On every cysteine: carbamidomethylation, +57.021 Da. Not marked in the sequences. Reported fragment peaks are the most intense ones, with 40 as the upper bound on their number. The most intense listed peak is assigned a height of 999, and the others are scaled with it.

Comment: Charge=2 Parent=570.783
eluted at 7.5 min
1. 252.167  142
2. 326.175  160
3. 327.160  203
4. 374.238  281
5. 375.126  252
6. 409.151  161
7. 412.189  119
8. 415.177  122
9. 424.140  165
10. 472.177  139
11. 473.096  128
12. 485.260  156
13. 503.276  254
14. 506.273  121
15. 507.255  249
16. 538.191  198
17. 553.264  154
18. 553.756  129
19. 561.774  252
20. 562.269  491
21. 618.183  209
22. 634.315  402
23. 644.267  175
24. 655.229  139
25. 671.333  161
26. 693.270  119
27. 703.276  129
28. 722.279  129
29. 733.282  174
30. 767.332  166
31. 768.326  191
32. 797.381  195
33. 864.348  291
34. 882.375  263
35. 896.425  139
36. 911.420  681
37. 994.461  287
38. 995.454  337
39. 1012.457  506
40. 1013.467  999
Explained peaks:
374.24 y3
503.28 y4
634.32 y5
797.38 y6
911.42 y7
1012.46 y8
507.26 b4
767.33 b6
994.46 b8
485.26 y4-18
995.45 y8-17
326.18 b3-18
327.16 b3-17
864.35 b7-17
561.77 p-18(2+)
562.27 p-17(2+)
409.15 int(NYM)
538.19 int(NYME)
Best match: KTNYMENLK 0.99
Mods: none; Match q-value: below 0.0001; Order taken from the database: N7-L8

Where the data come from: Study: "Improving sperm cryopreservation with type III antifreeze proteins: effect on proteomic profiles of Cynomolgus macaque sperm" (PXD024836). Sample details: organism: Macaca fascicularis; material: sperm. Proteins were subjected to digestion with trypsin. For these measurements the instrument was timsTOF Pro.